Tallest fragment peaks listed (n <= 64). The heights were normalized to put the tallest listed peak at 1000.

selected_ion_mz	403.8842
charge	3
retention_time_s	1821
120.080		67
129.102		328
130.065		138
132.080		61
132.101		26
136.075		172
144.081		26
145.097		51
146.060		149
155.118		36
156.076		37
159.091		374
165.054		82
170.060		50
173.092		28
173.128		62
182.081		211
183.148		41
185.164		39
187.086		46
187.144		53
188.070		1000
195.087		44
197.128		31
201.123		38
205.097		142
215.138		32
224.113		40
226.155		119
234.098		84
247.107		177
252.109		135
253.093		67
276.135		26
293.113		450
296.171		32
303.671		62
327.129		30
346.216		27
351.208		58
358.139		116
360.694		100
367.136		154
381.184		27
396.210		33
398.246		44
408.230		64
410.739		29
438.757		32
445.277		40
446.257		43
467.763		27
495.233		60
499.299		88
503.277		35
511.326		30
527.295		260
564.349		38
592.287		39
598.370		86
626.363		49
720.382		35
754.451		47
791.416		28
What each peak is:
y1 205.10
y2 276.14
b3 252.11
b4 367.14
b5 495.23
b6 592.29
b7 720.38
b7^2+ 360.69
b9^2+ 467.76
b10^2+ 503.28
y1-18 187.09
b3-18 234.10
b8-18^2+ 408.23
a3 224.11
int(PKITA) 511.33
W immonium 159.09
Match: GGHDKPKITAW (confidence 99%)
Mods: none | Formula: C55H84N16O15 | Theoretical neutral mass: 1208.6302 Da | Matched intensity: 23% | Backbone bonds with an ion: 7 of 10 | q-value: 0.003 | Protein match: Vesicular inhibitory amino acid transporter (SLC32A1, Q9H598) | Neutral mass: 1208.631 Da | Order taken from the database: G1-H3, I8-T9

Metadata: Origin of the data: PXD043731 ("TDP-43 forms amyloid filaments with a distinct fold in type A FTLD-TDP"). Sample species: Homo sapiens. Peptides were produced with chymotrypsin as the protease. These are HCD spectra acquired on Orbitrap Eclipse.